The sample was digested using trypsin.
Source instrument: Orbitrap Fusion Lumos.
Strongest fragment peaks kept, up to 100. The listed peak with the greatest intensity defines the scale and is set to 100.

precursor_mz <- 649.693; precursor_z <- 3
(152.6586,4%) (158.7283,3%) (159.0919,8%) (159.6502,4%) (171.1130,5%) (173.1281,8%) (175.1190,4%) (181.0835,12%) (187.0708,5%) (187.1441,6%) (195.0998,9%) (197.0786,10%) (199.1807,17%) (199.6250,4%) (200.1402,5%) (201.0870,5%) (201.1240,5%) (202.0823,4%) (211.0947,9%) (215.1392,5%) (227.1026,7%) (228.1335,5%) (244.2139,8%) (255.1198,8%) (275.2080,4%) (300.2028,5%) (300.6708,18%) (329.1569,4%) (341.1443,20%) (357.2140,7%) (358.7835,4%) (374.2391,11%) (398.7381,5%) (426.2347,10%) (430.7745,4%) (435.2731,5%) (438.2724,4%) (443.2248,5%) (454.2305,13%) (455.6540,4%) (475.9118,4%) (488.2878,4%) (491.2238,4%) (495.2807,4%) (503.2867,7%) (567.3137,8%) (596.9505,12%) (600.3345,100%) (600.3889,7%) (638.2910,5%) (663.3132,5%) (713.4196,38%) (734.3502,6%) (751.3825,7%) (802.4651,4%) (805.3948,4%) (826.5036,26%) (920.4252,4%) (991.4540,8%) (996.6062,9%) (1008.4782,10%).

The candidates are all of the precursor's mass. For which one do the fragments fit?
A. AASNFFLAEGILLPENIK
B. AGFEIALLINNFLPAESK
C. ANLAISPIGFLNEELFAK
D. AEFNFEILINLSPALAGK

Answer: A
For the b and y ions, the match counts are 13 for A, 0 for B, 0 for C and 1 for D.

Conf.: high
Assignments: {"y3 +NIK": 374.2391, "y4 +E": 503.2867, "y5 +P": 600.3345, "y5 2+": 300.6708, "y6 +L": 713.4196, "y6 2+": 357.2140, "y7 +L": 826.5036, "y9 +GI": 996.6062, "y14 2+": 802.4651, "b5": 491.2238, "b6 +F": 638.2910, "b7 +L": 751.3825, "b10 +AEG": 1008.4782, "b7-NH3": 734.3502, "b8-NH3": 805.3948, "b10-NH3": 991.4540, "internal-GI": 171.1130, "internal-EG": 187.0708, "internal-NI-CO": 200.1402, "internal-AE": 201.0870, "internal-SN": 202.0823, "internal-PE": 227.1026, "internal-NI": 228.1335, "internal-PEN": 341.1443, "internal-LPEN": 454.2305}